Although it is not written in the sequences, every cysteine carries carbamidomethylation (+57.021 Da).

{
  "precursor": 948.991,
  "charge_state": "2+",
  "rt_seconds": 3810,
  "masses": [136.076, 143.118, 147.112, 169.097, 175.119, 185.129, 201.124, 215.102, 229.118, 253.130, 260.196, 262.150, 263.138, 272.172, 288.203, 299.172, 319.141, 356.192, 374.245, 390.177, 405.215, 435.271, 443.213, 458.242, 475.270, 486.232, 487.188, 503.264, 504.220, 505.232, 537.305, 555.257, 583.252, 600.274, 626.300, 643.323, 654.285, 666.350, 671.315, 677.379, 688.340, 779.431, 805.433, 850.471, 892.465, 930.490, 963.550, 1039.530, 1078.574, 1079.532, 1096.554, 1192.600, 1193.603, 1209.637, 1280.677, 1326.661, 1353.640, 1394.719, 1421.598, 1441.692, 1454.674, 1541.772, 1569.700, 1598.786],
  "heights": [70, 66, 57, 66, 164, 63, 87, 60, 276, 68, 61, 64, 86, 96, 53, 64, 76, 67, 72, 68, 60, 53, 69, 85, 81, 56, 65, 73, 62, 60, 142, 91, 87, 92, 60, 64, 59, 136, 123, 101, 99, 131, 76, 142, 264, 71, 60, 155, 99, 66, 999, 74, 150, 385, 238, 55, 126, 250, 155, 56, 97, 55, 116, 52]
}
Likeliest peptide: LANGFNAIGFSQGGQFLR [secure]
Molecular formula: C86H129N25O24; Theoretical neutral mass: 1895.9642 Da; Matched intensity: 52%; Bond coverage: 14 of 17; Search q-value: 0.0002; Source protein: Palmitoyl-protein thioesterase 1 (PSYICH_LOCUS6217, A0A9P0CUP5); Organism: Psylliodes chrysocephalus; Stretches of unproven order: L1-A2, G13-Q15
Peak identities: 175.119 (y1), 288.203 (y2), 435.271 (y3), 677.379 (y6), 805.433 (y7), 892.465 (y8), 1039.530 (y9), 1096.554 (y10), 1209.637 (y11), 1280.677 (y12), 1394.719 (y13), 185.129 (b2), 299.172 (b3), 356.192 (b4), 503.264 (b5), 688.340 (b7), 1079.532 (y10-NH3), 1192.600 (y11-NH3), 486.232 (b5-NH3), 600.274 (b6-NH3), 671.315 (b7-NH3), 475.270 (a5), 319.141 (int(NGF)), 390.177 (int(ANGF)), 405.215 (int(IGFS))

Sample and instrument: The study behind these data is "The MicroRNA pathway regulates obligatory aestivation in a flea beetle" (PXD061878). The sample was obtained from Psylliodes chrysocephalus. Recorded for this sample: material: whole body, adult females (pool of 4). Proteolysis was carried out with trypsin. Instrument and fragmentation method: Q Exactive, HCD.